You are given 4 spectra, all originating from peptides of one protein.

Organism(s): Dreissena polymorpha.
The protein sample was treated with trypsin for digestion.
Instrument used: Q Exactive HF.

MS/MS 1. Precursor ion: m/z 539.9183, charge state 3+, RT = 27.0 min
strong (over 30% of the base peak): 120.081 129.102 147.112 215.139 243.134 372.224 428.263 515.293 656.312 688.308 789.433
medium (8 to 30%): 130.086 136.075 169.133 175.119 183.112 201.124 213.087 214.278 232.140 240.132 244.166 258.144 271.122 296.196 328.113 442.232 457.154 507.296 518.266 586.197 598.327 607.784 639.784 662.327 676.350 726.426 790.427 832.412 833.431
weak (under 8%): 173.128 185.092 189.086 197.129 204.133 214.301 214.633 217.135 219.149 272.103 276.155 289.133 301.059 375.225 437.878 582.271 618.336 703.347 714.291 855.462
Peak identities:
  175.119 y1
  232.140 y2
  428.263 y4
  214.633 y4(2+)
  515.293 y5
  662.327 y6
  790.427 y7
  582.271 y10(2+)
  639.784 y11(2+)
  688.308 y12(2+)
  243.134 b2
  598.327 y6-CH4SO
  726.426 y7-CH4SO
  855.462 y8-CH4SO
  607.784 y11-CH4SO(2+)
  656.312 y12-CH4SO(2+)
  215.139 a2
  328.113 internal-PDD
  457.154 internal-EPDD
  586.197 internal-PDDEE
  714.291 internal-PDDEEK
Likeliest peptide: LEPDDEEKM(+15.99)SPVGR (prob. 99%)

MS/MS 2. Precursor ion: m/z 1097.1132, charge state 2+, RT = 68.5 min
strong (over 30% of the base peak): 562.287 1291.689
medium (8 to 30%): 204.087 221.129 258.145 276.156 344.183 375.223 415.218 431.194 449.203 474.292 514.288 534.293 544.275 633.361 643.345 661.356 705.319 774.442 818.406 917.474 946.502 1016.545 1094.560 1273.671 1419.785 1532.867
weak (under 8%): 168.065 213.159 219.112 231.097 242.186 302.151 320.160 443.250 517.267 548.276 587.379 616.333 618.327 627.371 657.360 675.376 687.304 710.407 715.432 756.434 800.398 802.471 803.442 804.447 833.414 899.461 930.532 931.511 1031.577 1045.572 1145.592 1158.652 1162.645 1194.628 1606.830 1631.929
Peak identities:
  276.156 y2
  375.223 y3
  474.292 y4
  587.379 y5
  715.432 y6
  802.471 y7
  930.532 y9
  1031.577 y10
  1194.628 y11
  1291.689 y12
  1419.785 y13
  710.407 y13(2+)
  1532.867 y14
  1631.929 y15
  219.112 b2
  320.160 b3
  449.203 b4
  562.287 b5
  661.356 b6
  774.442 b7
  1162.645 b10
  1606.830 b15
  258.145 y2-H2O
  1273.671 y12-H2O
  302.151 b3-H2O
  431.194 b4-H2O
  544.275 b5-H2O
  643.345 b6-H2O
  756.434 b7-H2O
  534.293 a5
  633.361 a6
  213.159 internal-LV
  231.097 internal-TE
  242.186 internal-LK
  344.183 internal-TEL
  415.218 internal-ATEL
  443.250 internal-TELV
Likeliest peptide: FATELVLKPYTGASQIVVEK (prob. 99%)

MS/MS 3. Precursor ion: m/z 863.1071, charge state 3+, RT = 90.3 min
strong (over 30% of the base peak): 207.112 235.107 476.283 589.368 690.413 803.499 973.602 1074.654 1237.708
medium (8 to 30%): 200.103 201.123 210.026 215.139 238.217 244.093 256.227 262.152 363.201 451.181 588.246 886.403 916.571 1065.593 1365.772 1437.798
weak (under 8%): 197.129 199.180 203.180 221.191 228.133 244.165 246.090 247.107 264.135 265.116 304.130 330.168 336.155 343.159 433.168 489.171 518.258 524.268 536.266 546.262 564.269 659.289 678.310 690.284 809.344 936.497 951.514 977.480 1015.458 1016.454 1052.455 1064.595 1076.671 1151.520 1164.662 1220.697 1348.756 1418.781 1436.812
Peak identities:
  262.152 y2
  363.201 y3
  476.283 y4
  589.368 y5
  690.413 y6
  803.499 y7
  916.571 y8
  973.602 y9
  1074.654 y10
  1237.708 y11
  1365.772 y12
  1436.812 y13
  235.107 b2
  336.155 b3
  451.181 b4
  564.269 b5
  678.310 b6
  809.344 b7
  1151.520 b10
  1220.697 y11-NH3
  1348.756 y12-NH3
  1418.781 y13-H2O
  433.168 b4-H2O
  546.262 b5-H2O
  207.112 a2
  197.129 internal-LT-H2O
  200.103 internal-AQ
  215.139 internal-LT
  228.133 internal-IN
  244.093 internal-DQ
  246.090 internal-NM
  247.107 internal-YT-H2O
  265.116 internal-YT
  330.168 internal-TDI
  343.159 internal-DIN
Likeliest peptide: AYTDINMDQVAQYTGILTLITSR (prob. 99%)

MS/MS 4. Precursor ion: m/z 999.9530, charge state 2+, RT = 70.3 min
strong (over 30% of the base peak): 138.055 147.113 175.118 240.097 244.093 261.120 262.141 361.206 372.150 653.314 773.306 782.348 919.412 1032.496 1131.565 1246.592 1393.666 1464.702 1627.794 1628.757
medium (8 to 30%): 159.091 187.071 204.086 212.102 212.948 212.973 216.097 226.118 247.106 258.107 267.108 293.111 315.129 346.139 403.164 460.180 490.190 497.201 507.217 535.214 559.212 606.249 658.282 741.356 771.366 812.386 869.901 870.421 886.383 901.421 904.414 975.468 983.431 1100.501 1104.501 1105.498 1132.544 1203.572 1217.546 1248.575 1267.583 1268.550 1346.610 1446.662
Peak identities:
  147.113 y1
  262.141 y2
  361.206 y3
  653.314 y5
  782.348 y6
  919.412 y7
  1032.496 y8
  1131.565 y9
  1246.592 y10
  1393.666 y11
  1464.702 y12
  244.093 b3
  372.150 b4
  535.214 b5
  606.249 b6
  1217.546 b11
  1346.610 b12
  869.901 y14-NH3(2+)
  216.097 a3
  507.217 a5
  187.071 internal-GE
  240.097 internal-EQ-H2O
  258.107 internal-EQ
  267.108 internal-HE
  293.111 internal-EY
  315.129 internal-GEQ
  497.201 internal-YAFD
  559.212 internal-HEYE
Likeliest peptide: GGEQYAFDVIHEYEVDK (prob. 90%)

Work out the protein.
Uncharacterized protein (DPMN_187041, A0A9D4I8P9).

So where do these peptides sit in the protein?
FATELVLKPYTGASQIVVEK (433-452), AYTDINMDQVAQYTGILTLITSR (463-485), LEPDDEEKMSPVGR (504-517), GGEQYAFDVIHEYEVDK (670-686).

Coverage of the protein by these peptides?
74 of 896 residues (8%).